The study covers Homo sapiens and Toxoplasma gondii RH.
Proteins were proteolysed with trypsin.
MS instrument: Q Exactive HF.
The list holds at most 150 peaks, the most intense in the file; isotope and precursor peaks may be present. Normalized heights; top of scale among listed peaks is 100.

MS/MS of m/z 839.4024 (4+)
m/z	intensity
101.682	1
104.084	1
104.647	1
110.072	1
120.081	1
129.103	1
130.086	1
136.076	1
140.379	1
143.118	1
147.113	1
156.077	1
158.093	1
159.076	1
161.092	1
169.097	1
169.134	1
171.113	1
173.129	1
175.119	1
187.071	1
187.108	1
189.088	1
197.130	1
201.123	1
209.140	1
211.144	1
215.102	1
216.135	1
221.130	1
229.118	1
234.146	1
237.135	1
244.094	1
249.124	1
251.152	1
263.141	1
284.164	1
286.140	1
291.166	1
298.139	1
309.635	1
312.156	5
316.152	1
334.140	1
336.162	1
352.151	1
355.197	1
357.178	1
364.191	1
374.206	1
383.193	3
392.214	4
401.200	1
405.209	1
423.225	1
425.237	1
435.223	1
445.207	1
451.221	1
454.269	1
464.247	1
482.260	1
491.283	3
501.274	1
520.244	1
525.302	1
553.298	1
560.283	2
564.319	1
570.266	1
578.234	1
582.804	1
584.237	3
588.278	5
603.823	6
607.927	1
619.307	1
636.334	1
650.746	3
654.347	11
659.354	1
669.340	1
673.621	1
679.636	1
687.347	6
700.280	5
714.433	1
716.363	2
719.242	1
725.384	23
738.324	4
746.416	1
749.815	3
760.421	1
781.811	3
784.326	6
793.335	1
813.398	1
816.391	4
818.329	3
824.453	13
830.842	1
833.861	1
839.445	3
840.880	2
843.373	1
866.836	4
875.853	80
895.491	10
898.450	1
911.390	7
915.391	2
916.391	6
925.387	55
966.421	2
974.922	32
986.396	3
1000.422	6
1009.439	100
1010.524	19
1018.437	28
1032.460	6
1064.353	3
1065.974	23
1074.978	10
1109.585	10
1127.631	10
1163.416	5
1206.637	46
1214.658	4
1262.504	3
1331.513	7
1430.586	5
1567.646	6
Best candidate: TSYVHVETDGRDDC[Carbamidomethyl]DVVSLPVDAVAYVTGSK, 0.99
Modified residues: carbamidomethylation on C14 | Molecular formula: C143H224N38O53S | Calculated monoisotopic mass: 3353.5722 Da | Share of listed intensity explained: 81% | Bond coverage: 24 of 30 | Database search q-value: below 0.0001 | Measured neutral mass: 3353.580 Da
Annotated peaks: 110.07 H immonium, 129.10 y1-H2O+, 130.09 y1-NH3+, 136.08 Y immonium, 143.12 internal AV-CO, 147.11 y1+, 159.08 internal TG, 161.09 a2+, 169.10 internal VS-H2O, 169.13 internal PV-CO, 171.11 internal AV, 173.13 internal SL-CO, 187.07 internal DA, 187.11 internal VS, 189.09 b2+, 197.13 internal PV, 201.12 internal SL, 209.14 internal VH-CO, 211.14 internal LP, 215.10 internal DV, 216.14 y2-H2O+, 229.12 internal VE, 234.15 y2+, 237.14 internal VH, 263.14 internal YV, 286.14 internal VDA, 291.17 y3+, 312.16 internal PVD, 334.14 b3-H2O+, 352.15 b3+, 357.18 internal DAVA, 374.21 y4-H2O+, 383.19 internal PVDA, 392.21 y4+, 423.23 a4+, 425.24 internal LPVD, 435.22 internal AYVT, 451.22 b4+, 482.26 internal PVDAV, 491.28 y5+, 553.30 internal PVDAVA, 560.28 a5+, 570.27 b5-H2O+, 584.24 b15+++, 588.28 b5+, 603.82 y12++, 636.33 y6-H2O+, 654.35 y6+, 659.35 a6+, 669.34 b6-H2O+, 687.35 b6+, 725.38 y7+, 738.32 b13++, 816.39 b7+, 824.45 y8+, 875.85 b15++, 895.49 y9+, 925.39 b16++, 974.92 b17++, 1009.44 b18-H2O++, 1010.52 y10+, 1018.44 b18++, 1032.46 b9+, 1065.97 b19-H2O++, 1074.98 b19++, 1109.59 y11+, 1206.64 y12+